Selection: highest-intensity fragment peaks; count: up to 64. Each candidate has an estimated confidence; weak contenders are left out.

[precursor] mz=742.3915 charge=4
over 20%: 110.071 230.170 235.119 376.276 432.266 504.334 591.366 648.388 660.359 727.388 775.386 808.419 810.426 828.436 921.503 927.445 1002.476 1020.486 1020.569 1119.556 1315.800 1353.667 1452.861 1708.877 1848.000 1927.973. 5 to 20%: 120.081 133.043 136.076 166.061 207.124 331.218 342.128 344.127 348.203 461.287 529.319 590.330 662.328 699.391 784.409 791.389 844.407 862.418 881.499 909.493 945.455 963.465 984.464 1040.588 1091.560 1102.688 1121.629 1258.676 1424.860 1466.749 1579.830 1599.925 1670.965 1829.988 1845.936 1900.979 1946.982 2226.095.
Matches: {"(tmt)-TTPMDSTGVPHILEHTVLC(cam)GSQK(tmt)": "99%"}
Mods: a TMT 6/10/11-plex tag on the N-terminus, carbamidomethylation on C19 and a TMT 6/10/11-plex tag on K23 | Chemical formula: C122[13C]8H214N32[15N]2O40S2 | Calculated mass: 2965.5407 Da | Mass error: -1.3 ppm | Bond coverage: 21 of 22 | Source protein: Presequence protease, mitochondrial (PITRM1, Q5JRX3) | Location: 94-116 | Protein's organism: Homo sapiens
Annotation: {"H immonium": 110.071, "C(cam) immonium": 133.043, "int. PH-CO": 207.124, "tag ion": 230.170, "int. PH": 235.119, "b1": 331.218, "int. PMD": 344.127, "int. PHI": 348.203, "y1": 376.276, "b2": 432.266, "int. PHIL": 461.287, "y2": 504.334, "b3": 529.319, "int. PHILE": 590.330, "y3": 591.366, "y4": 648.388, "b4": 660.359, "int. PHILEH": 727.388, "b5": 775.386, "y5-NH3": 791.389, "y5": 808.419, "b6-H2O": 844.407, "b6": 862.418, "y6": 921.503, "b7-H2O": 945.455, "b7": 963.465, "b8-H2O": 1002.476, "b8": 1020.486, "y7": 1020.569, "a9": 1091.560, "b9": 1119.556, "y8": 1121.629, "y9": 1258.676, "b11": 1353.667, "b12": 1466.749, "b13": 1579.830, "b14": 1708.877, "y14-H2O": 1829.988, "b15": 1845.936, "y14": 1848.000, "b16": 1946.982}

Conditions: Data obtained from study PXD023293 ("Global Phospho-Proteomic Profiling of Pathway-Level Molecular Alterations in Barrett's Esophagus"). The sample is from Homo sapiens. Sample details: material: esophageal biopsy; multiplexed: Barrett's esophagus, paired adjacent normal and non-Barrett's control biopsies. Protein cleavage by trypsin. Measured on Q Exactive HF-X. Charge deconvolution was applied to those fragments whose charge was readable.